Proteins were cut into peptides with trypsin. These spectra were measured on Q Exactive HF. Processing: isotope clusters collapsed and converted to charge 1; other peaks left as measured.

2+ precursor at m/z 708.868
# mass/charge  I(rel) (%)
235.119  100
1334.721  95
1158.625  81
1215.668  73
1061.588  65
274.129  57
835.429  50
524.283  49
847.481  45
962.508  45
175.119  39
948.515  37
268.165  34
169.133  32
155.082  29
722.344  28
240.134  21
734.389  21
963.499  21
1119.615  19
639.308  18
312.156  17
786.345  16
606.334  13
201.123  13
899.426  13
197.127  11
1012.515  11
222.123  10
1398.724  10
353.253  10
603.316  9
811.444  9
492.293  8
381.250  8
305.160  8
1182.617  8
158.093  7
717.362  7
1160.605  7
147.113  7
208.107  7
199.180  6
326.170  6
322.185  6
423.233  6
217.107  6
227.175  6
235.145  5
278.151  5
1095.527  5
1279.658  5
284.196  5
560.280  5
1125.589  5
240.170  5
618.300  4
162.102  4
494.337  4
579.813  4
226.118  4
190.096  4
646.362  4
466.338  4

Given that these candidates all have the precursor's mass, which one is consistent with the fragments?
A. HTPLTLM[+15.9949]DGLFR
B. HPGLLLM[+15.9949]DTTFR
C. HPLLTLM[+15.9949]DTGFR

Answer: B (HPGLLLM[+15.9949]DTTFR).

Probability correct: 0.99
Peak annotations: 158.093 -> y1-NH3+, 175.119 -> y1+, 217.107 -> b2-H2O+, 235.119 -> b2+, 268.165 -> internal PGL, 274.129 -> b3-H2O+, 284.196 -> internal GLL, 305.160 -> y2-NH3+, 322.185 -> y2+, 381.250 -> internal PGLL, 423.233 -> y3+, 494.337 -> internal PGLLL, 524.283 -> y4+, 639.308 -> y5+, 722.344 -> y6-CH4SO+, 786.345 -> y6+, 835.429 -> y7-CH4SO+, 899.426 -> y7+, 948.515 -> y8-CH4SO+, 1012.515 -> y8+, 1125.589 -> y9+, 1182.617 -> y10+, 1215.668 -> y11-CH4SO+, 1279.658 -> y11+